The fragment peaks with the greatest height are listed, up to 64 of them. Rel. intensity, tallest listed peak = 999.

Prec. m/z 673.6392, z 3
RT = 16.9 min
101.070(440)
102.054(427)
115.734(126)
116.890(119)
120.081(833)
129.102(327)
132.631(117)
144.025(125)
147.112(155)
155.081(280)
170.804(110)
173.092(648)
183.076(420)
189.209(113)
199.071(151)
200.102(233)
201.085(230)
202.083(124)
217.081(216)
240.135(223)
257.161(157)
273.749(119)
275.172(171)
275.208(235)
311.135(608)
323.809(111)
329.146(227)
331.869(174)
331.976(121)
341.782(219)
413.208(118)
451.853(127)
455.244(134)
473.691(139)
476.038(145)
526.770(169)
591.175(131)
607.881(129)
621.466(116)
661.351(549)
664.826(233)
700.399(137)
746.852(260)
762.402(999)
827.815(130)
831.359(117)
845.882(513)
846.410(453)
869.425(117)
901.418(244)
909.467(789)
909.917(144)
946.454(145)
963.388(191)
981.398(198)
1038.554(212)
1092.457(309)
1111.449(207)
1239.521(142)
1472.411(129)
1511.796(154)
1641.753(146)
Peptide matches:
1. EAQAQHN[+0.9840]NSEFTEEQKK - 50%
2. EAQAQHNN[+0.9840]SEFTEEQKK - 25%
3. EAQAQ[+0.9840]HNNSEFTEEQKK - 25%
Identified fragments, assuming the first: imm(Q) (101.070), a1 (102.054), imm(F) (120.081), y1-18 (129.102), y1 (147.112), a2 (173.092), b2-18 (183.076), internal-SE-18 (199.071), internal-AQ (200.102), b2 (201.085), internal-NS (202.083), internal-SE (217.081), internal-QK (257.161), y2 (275.208), b3-18 (311.135), b3 (329.146), y7^2+ (455.244), y5 (661.351), y6 (762.402), y14^2+ (845.882), y7 (909.467), y15^2+ (909.917), b9-18 (963.388), b9 (981.398)

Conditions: organism=Homo sapiens. The peptides come from proteins digested with trypsin. Fragmentation | HCD.